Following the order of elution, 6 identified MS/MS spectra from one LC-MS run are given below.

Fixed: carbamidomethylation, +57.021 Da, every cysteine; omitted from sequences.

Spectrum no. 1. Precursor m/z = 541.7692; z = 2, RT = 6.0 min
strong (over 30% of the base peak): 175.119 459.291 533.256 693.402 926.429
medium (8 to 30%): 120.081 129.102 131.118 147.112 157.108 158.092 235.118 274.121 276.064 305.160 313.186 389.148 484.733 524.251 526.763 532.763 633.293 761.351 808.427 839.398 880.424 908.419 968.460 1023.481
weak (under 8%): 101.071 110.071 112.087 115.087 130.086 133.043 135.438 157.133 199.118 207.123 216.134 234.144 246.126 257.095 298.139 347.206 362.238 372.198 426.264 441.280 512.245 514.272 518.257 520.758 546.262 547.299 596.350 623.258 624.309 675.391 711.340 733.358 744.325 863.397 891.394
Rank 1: RSQSSSQFR, 99%
Mods: none
Explained intensity: 47%
Protein's organism: Homo sapiens
Order not fixed by the main ion series: none
Fragment matches:
| m/z | ion |
|---|---|
| 101.071 | immonium Q |
| 112.087 | immonium R-NH3 |
| 120.081 | immonium F |
| 157.108 | y1-H2O |
| 158.092 | y1-NH3 |
| 175.119 | y1 |
| 305.160 | y2-NH3 |
| 372.198 | b3 |
| 532.763 | precursor-H2O++ |
| 533.256 | precursor-NH3++ |
| 546.262 | b5 |
| 624.309 | y5 |
| 633.293 | b6 |
| 711.340 | y6 |
| 733.358 | a7 |
| 744.325 | b7-NH3 |
| 761.351 | b7 |
| 839.398 | y7 |
| 880.424 | a8 |
| 891.394 | b8-NH3 |
| 908.419 | b8 |
| 926.429 | y8 |

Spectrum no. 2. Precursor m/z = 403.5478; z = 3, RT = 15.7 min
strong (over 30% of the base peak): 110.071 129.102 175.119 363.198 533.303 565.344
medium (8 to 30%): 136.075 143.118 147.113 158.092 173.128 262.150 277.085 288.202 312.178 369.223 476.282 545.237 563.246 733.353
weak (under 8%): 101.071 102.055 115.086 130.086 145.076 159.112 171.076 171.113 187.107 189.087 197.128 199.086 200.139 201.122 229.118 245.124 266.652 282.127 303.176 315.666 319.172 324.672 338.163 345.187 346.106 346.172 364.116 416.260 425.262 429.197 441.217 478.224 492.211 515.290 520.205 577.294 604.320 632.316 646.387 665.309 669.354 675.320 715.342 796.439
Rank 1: AKM[+15.9949]ESLGITSR, 98%
Mods: oxidation on M3
Explained intensity: 60%
Protein's organism: Homo sapiens
Order not fixed by the main ion series: A1-K2, M3-S5
Fragment matches:
| m/z | ion |
|---|---|
| 102.055 | immonium E |
| 143.118 | internal-LG-CO |
| 158.092 | y1-NH3 |
| 171.076 | internal-TS-H2O |
| 171.113 | internal-LG |
| 173.128 | internal-SL-CO |
| 175.119 | y1 |
| 189.087 | internal-TS |
| 200.139 | b2 |
| 201.122 | internal-SL |
| 245.124 | y2-NH3 |
| 262.150 | y2 |
| 277.085 | internal-M[+15.9949]E |
| 282.127 | b5++ |
| 345.187 | y3-H2O |
| 346.106 | internal-M[+15.9949]ES-H2O |
| 346.172 | y3-NH3 |
| 363.198 | y3 |
| 364.116 | internal-M[+15.9949]ES |
| 476.282 | y4 |
| 492.211 | internal-KM[+15.9949]ES |
| 515.290 | y5-H2O |
| 533.303 | y5 |
| 545.237 | b5-H2O |
| 563.246 | b5 |
| 646.387 | y6 |
| 669.354 | b7-CH4SO |
| 715.342 | b7-H2O |
| 733.353 | b7 |

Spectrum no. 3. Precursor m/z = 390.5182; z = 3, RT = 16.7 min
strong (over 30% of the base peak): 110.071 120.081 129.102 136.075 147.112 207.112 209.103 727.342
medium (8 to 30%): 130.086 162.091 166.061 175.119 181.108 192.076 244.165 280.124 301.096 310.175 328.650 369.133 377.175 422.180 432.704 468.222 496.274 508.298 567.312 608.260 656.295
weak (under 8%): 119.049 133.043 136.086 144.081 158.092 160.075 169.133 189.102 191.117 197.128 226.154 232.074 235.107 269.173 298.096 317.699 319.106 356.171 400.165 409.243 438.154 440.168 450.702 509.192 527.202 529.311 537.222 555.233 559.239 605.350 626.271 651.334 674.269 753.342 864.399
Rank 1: SFAHCASVYK, 99%
Mods: only the fixed ones
Explained intensity: 69%
Protein's organism: Homo sapiens
Order not fixed by the main ion series: S1-F2
Fragment matches:
| m/z | ion |
|---|---|
| 110.071 | immonium H |
| 120.081 | immonium F |
| 129.102 | y1-H2O |
| 130.086 | y1-NH3 |
| 133.043 | immonium C(cam) |
| 136.075 | immonium Y |
| 147.112 | y1 |
| 181.108 | internal-AH-CO |
| 207.112 | a2 |
| 209.103 | internal-AH |
| 232.074 | internal-CA |
| 235.107 | b2 |
| 298.096 | internal-HC |
| 301.096 | internal-CAS-H2O |
| 310.175 | y2 |
| 319.106 | internal-CAS |
| 356.171 | internal-FAH |
| 369.133 | internal-AHC |
| 409.243 | y3 |
| 432.704 | y7++ |
| 440.168 | internal-AHCA |
| 468.222 | y8++ |
| 496.274 | y4 |
| 567.312 | y5 |
| 674.269 | b6 |
| 727.342 | y6 |
| 864.399 | y7 |

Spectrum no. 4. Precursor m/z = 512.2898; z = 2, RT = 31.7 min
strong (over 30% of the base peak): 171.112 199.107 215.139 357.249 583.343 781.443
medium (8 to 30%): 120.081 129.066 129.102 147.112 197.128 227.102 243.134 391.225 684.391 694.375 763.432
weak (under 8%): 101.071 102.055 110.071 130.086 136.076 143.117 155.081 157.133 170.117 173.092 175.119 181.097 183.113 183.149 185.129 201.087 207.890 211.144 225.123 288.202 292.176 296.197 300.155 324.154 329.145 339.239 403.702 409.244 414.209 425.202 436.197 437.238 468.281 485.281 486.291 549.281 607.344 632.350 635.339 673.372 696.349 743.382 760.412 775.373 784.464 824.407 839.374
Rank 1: EIPTPEPLK, 99%
Mods: none
Explained intensity: 75%
Protein's organism: Homo sapiens
Order not fixed by the main ion series: E1-I2, P7-L8
Fragment matches:
| m/z | ion |
|---|---|
| 102.055 | a1 |
| 129.102 | y1-H2O |
| 130.086 | y1-NH3 |
| 147.112 | y1 |
| 171.112 | internal-PT-CO |
| 181.097 | internal-PT-H2O |
| 183.149 | internal-IP-CO |
| 199.107 | internal-PT |
| 211.144 | internal-IP |
| 215.139 | a2 |
| 225.123 | b2-H2O |
| 227.102 | internal-PE |
| 243.134 | b2 |
| 292.176 | y5++ |
| 324.154 | internal-PEP |
| 339.239 | y3-H2O |
| 357.249 | y3 |
| 391.225 | y7++ |
| 409.244 | internal-IPTP |
| 425.202 | internal-PTPE |
| 437.238 | internal-PEPL |
| 468.281 | y4-H2O |
| 486.291 | y4 |
| 583.343 | y5 |
| 635.339 | internal-PTPEPL |
| 684.391 | y6 |
| 763.432 | y7-H2O |
| 781.443 | y7 |

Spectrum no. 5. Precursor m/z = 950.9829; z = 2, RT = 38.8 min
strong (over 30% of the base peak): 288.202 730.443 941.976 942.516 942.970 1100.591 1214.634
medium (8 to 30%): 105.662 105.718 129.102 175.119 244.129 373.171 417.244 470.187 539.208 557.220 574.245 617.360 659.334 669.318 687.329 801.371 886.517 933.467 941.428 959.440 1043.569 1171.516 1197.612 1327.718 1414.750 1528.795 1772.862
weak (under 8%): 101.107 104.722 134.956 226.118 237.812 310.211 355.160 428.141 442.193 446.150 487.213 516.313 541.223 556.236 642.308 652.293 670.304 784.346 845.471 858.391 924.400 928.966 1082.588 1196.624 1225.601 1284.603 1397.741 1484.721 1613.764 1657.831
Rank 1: KDENSINGTPDITVEIR, 99%
Mods: none
Explained intensity: 84%
Protein's organism: Homo sapiens
Order not fixed by the main ion series: none
Fragment matches:
| m/z | ion |
|---|---|
| 101.107 | a1 |
| 175.119 | y1 |
| 226.118 | b2-H2O |
| 244.129 | b2 |
| 288.202 | y2 |
| 355.160 | b3-H2O |
| 373.171 | b3 |
| 417.244 | y3 |
| 446.150 | internal-DENS |
| 470.187 | b4-NH3 |
| 487.213 | b4 |
| 516.313 | y4 |
| 556.236 | b5-H2O |
| 557.220 | b5-NH3 |
| 574.245 | b5 |
| 617.360 | y5 |
| 659.334 | a6 |
| 669.318 | b6-H2O |
| 670.304 | b6-NH3 |
| 687.329 | b6 |
| 730.443 | y6 |
| 784.346 | b7-NH3 |
| 801.371 | b7 |
| 845.471 | y7 |
| 858.391 | b8 |
| 941.428 | b9-H2O |
| 941.976 | precursor-H2O++ |
| 942.516 | y8 |
| 959.440 | b9 |
| 1043.569 | y9 |
| 1082.588 | y10-H2O |
| 1100.591 | y10 |
| 1171.516 | b11 |
| 1196.624 | y11-H2O |
| 1197.612 | y11-NH3 |
| 1214.634 | y11 |
| 1284.603 | b12 |
| 1327.718 | y12 |
| 1414.750 | y13 |
| 1484.721 | b14 |
| 1528.795 | y14 |
| 1613.764 | b15 |
| 1657.831 | y15 |
| 1772.862 | y16 |

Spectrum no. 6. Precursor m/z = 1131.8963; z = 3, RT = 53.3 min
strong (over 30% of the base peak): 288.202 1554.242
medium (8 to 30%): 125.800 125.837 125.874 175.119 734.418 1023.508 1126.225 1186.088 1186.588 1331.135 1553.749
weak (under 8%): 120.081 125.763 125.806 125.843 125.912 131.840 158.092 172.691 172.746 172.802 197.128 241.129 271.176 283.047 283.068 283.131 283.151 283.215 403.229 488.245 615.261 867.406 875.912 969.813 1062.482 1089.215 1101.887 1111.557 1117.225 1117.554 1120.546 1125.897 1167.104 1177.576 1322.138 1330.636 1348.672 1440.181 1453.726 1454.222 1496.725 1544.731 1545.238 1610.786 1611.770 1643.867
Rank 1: ETTRPFSNECLGTTRPVVPIDSSDFALDIR, 90%
Mods: only the fixed ones
Explained intensity: 66%
Protein's organism: Homo sapiens
Order not fixed by the main ion series: E1-R4, P5-E9, C10-R15, P16-V18, P19-D21, S22-D24, F25-L27
Fragment matches:
| m/z | ion |
|---|---|
| 120.081 | immonium F |
| 158.092 | y1-NH3 |
| 175.119 | y1 |
| 197.128 | internal-PV |
| 271.176 | y2-NH3 |
| 288.202 | y2 |
| 403.229 | y3 |
| 488.245 | b4 |
| 615.261 | internal-PIDSSD |
| 734.418 | y6 |
| 867.406 | b15-NH3++ |
| 875.912 | b15++ |
| 1023.508 | y9 |
| 1062.482 | b9 |
| 1125.897 | precursor-H2O+++ |
| 1126.225 | precursor-NH3+++ |
| 1177.576 | b21-NH3++ |
| 1186.088 | b21++ |
| 1186.588 | b21++ 13C |
| 1330.636 | b24++ |
| 1331.135 | b24++ 13C |
| 1348.672 | y12 |
| 1453.726 | y26++ |
| 1454.222 | y26++ 13C |
| 1544.731 | b28-H2O++ |
| 1545.238 | b28-NH3++ |
| 1553.749 | b28++ |
| 1643.867 | y15 |

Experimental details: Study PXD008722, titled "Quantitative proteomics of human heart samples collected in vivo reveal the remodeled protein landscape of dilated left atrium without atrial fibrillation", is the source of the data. The sample was prepared from Homo sapiens. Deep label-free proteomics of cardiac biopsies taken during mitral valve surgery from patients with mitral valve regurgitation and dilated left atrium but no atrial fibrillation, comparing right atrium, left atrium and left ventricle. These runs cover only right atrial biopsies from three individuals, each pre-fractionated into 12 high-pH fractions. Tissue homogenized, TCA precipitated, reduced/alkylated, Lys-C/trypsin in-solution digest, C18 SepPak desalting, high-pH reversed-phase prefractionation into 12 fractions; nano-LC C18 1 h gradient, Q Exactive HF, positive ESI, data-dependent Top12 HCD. Sample conditions: material: right atrium biopsy; clinical group: mitral valve regurgitation; fraction: 12. Digestion: trypsin. The technique used to fragment the peptides was HCD.